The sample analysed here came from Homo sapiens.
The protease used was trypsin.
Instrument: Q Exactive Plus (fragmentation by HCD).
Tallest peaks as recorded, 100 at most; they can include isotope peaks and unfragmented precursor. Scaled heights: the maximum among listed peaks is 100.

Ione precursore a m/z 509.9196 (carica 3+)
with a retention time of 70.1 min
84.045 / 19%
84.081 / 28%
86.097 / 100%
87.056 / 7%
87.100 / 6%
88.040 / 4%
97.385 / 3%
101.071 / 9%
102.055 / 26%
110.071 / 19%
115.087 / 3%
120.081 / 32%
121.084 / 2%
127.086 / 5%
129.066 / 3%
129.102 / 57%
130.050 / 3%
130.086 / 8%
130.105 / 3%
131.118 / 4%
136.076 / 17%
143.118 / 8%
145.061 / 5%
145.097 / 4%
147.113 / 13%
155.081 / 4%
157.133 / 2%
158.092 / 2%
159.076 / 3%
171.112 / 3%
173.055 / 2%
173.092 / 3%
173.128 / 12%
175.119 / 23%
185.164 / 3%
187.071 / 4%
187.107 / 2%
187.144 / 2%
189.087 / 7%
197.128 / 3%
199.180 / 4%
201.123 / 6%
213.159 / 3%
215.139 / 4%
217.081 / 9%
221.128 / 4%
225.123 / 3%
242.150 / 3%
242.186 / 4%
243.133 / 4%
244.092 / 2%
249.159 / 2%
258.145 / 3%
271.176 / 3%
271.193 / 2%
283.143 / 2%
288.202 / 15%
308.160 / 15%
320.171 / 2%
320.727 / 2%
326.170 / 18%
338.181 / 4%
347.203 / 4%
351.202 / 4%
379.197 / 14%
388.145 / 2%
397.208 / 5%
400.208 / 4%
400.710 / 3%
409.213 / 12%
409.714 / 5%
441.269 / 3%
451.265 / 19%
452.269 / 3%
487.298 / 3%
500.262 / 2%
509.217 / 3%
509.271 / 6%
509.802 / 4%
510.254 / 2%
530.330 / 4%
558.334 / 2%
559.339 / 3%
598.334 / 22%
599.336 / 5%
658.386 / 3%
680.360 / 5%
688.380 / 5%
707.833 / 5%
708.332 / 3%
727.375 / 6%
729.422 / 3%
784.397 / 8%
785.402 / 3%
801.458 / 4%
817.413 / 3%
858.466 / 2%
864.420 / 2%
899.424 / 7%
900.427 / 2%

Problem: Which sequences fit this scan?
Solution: IKSGNEN[Deamidated]GEFYLR
Estimated probability: 98%

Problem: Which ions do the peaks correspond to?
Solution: 84.045 = imm. E-H2O; 84.081 = imm. K-NH3; 86.097 = imm. L/I; 87.056 = imm. N; 87.100 = imm. L/I iso1; 102.055 = imm. E; 120.081 = imm. F; 121.084 = imm. F iso1; 136.076 = imm. Y; 158.092 = y1-NH3; 175.119 = y1; 242.186 = b2; 271.176 = y2-NH3; 288.202 = y2; 388.145 = int(SGNE); 451.265 = y3; 452.269 = y3 iso1; 598.334 = y4; 599.336 = y4 iso1; 707.833 = y12++; 708.332 = y12++ iso1; 727.375 = y5; 784.397 = y6; 785.402 = y6 iso1; 899.424 = y7; 900.427 = y7 iso1